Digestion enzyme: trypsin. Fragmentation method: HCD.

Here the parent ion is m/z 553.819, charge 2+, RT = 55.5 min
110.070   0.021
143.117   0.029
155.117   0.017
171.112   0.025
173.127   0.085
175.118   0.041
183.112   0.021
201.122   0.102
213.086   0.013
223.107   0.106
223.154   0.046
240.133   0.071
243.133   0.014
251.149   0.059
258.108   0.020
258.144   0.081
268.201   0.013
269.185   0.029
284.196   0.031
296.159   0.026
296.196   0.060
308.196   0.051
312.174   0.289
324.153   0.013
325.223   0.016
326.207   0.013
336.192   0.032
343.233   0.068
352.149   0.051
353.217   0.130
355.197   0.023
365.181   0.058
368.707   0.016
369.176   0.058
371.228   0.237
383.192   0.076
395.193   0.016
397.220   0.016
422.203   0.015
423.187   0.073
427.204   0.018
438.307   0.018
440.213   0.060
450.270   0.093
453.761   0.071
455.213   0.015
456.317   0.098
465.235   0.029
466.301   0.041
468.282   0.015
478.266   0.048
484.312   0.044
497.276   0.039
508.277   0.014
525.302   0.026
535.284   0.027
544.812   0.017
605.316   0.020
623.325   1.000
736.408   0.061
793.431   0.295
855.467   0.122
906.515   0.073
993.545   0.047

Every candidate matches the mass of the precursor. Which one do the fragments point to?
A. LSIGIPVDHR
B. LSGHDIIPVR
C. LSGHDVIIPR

Chosen: A (LSIGIPVDHR). Matched b and y ions: 15 for A, 10 for B and 7 for C.

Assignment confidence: 0.99
Labelled peaks: 110.070 Imm-H, 143.117 int. IG-CO, 171.112 int. IG, 173.127 a(2), 175.118 y(1), 183.112 b(2)-H2O, 201.122 b(2), 240.133 int. SIG-H2O, 258.144 int. SIG, 284.196 int. IGI, 296.196 b(3)-H2O, 312.174 y(2), 343.233 a(4), 353.217 b(4)-H2O, 368.707 y(6)^2+, 371.228 b(4), 397.220 y(7)^2+, 427.204 y(3), 453.761 y(8)^2+, 456.317 a(5), 466.301 b(5)-H2O, 484.312 b(5), 497.276 y(9)^2+, 544.812 parent-H2O^2+, 605.316 y(5)-H2O, 623.325 y(5), 736.408 y(6), 793.431 y(7), 906.515 y(8), 993.545 y(9)